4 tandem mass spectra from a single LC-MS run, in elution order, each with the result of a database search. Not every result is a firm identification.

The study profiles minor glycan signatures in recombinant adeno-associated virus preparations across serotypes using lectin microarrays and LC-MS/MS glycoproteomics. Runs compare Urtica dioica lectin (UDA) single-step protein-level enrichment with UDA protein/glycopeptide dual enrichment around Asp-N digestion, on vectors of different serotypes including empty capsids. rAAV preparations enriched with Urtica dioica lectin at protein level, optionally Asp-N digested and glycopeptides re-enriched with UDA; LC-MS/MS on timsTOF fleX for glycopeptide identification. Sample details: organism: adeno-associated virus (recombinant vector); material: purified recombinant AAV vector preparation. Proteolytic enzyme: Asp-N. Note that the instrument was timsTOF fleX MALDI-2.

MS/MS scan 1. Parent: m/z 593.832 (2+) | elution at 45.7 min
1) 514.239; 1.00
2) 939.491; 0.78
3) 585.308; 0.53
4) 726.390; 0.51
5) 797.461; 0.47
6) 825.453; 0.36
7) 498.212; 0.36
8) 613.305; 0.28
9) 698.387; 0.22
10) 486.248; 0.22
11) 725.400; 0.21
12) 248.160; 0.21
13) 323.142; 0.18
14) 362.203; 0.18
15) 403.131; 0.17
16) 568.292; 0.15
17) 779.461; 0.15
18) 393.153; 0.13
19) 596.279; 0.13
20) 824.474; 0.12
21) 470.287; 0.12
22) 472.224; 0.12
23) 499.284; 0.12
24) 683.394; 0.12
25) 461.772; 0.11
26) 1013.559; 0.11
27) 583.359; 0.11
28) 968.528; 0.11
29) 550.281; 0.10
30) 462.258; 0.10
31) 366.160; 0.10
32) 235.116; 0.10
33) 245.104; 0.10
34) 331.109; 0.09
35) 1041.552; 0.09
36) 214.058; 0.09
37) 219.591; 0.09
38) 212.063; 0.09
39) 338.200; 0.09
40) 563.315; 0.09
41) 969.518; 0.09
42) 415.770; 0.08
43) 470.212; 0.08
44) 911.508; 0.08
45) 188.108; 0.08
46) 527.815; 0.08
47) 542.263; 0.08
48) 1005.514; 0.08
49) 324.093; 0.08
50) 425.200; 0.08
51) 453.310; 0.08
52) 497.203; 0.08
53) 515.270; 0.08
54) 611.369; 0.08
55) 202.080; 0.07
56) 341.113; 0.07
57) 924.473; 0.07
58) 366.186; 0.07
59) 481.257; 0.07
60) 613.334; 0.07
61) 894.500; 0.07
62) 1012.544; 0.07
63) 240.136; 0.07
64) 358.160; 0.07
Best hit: unassigned
Observed mass: 1185.649 Da

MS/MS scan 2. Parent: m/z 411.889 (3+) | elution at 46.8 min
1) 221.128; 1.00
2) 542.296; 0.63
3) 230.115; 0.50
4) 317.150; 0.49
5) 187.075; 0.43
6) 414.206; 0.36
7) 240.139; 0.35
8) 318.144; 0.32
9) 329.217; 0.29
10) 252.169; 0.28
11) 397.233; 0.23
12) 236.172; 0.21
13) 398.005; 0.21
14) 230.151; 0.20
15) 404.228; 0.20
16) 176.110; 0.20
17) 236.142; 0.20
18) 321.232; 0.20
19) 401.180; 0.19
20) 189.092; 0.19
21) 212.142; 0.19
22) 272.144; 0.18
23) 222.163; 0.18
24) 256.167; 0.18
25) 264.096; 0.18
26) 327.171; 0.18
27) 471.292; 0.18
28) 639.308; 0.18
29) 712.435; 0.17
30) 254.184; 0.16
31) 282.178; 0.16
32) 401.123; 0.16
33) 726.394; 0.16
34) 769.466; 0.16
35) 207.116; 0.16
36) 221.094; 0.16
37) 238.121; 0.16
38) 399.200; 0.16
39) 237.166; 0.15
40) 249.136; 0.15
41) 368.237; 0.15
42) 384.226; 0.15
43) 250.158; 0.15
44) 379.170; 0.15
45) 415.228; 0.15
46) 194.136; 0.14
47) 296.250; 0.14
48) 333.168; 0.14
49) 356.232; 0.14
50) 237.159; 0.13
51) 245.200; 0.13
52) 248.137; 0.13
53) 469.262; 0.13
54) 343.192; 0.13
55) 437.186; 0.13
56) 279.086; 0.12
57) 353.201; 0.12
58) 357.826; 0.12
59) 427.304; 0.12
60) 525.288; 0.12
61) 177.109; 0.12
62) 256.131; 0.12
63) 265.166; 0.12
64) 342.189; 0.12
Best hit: no reliable match
Observed mass: 1232.645 Da

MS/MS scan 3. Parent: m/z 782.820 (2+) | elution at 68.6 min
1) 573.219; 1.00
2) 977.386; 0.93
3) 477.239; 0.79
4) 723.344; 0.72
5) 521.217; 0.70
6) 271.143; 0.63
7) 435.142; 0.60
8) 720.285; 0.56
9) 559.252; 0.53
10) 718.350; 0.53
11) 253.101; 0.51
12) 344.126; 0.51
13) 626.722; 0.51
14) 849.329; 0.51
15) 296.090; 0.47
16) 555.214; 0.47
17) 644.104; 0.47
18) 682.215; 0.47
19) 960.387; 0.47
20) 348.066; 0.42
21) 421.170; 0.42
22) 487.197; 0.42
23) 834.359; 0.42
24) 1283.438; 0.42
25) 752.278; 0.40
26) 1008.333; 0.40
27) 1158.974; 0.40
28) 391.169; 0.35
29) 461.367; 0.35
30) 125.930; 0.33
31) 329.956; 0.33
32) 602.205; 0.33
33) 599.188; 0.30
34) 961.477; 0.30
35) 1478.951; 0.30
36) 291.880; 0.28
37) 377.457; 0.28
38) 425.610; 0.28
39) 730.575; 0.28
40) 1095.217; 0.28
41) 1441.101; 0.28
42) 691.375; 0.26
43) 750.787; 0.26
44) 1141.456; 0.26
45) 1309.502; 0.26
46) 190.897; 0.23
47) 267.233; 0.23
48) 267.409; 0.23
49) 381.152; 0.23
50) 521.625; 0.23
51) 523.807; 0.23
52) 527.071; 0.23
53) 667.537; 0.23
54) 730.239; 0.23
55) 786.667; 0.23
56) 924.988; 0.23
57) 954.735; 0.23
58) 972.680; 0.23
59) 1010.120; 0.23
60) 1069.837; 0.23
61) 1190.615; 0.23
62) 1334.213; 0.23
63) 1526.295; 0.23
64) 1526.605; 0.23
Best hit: none found
Observed mass: 1563.625 Da

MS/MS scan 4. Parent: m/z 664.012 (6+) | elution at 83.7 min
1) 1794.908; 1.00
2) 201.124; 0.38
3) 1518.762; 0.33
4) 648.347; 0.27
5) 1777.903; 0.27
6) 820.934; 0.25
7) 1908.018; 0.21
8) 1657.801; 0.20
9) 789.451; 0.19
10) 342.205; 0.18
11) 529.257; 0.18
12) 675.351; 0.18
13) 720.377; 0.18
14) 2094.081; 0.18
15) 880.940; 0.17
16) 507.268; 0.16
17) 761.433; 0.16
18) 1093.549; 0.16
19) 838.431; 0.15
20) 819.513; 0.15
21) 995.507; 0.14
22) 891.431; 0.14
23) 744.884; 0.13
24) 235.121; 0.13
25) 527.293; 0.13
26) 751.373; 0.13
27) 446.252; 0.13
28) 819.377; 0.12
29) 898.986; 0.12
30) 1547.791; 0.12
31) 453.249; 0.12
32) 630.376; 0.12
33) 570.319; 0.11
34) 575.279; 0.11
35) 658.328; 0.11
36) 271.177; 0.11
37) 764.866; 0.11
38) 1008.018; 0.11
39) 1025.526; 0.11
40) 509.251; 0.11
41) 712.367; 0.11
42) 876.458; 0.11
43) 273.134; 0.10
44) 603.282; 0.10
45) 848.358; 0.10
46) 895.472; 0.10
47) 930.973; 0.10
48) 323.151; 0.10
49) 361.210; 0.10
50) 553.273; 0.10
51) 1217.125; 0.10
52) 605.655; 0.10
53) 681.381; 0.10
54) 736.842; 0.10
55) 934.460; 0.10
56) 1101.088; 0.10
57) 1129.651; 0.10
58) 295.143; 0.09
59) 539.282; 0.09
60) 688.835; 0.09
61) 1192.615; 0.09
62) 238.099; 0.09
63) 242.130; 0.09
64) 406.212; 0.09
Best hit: DLLFSRGSPAGMSVQPKNWLPGPC[+45.9877]YRQQRVSKTKT
Assignment confidence: low
Observed mass: 3978.028 Da
Fragment annotation: y7 = 819.513; y13++ = 820.934; y15 = 1794.908; y16 = 1908.018; y17 = 2094.081; y20++ = 1217.125; b3 = 342.205; b8 = 876.458; y15-NH3 = 1777.903; b18-H2O++ = 934.460; a2 = 201.124